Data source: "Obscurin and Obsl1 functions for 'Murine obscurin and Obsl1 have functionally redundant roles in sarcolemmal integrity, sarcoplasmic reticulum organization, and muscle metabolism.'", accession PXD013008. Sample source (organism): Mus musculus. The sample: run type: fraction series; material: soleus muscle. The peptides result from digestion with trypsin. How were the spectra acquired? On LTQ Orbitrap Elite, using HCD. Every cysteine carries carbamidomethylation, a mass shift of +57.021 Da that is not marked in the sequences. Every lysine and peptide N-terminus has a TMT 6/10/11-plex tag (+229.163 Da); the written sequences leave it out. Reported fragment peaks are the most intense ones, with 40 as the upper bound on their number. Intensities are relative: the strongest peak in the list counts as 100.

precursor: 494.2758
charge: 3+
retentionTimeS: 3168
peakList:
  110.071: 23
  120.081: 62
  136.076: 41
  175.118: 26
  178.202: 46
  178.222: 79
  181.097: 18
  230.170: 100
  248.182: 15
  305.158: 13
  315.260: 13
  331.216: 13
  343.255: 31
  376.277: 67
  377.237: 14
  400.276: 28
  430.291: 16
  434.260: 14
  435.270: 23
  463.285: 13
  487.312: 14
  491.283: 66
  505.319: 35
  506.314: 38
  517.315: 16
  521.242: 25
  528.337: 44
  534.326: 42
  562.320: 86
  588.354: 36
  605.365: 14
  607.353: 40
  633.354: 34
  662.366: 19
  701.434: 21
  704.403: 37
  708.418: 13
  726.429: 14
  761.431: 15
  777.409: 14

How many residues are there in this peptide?
It contains 13 residues.

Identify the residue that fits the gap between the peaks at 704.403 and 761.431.
The gap comes to 57.028. The residue that fits is glycine (G), residue mass 57.021.

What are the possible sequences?
FGGAASGPTALFR (0.99)

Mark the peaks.
immonium F (120.081) | y1 (175.118) | intact tag (230.170) | y2-NH3 (305.158) | b1 (377.237) | b2 (434.260) | y3 (435.270) | a3 (463.285) | b3 (491.283) | y4 (506.314) | a4 (534.326) | b4 (562.320) | y5 (607.353) | b5 (633.354) | y6 (704.403) | y7 (761.431) | b7 (777.409)

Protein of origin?
Smoothelin-like protein 1 (Smtnl1, Q99LM3), residues 321 to 333.

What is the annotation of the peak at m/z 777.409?
For m/z 777.409, the assignment is b7: the first 7 residues (FGGAASG), charge 1+.

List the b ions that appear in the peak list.
b1, b2, b3, b4, b5 and b7.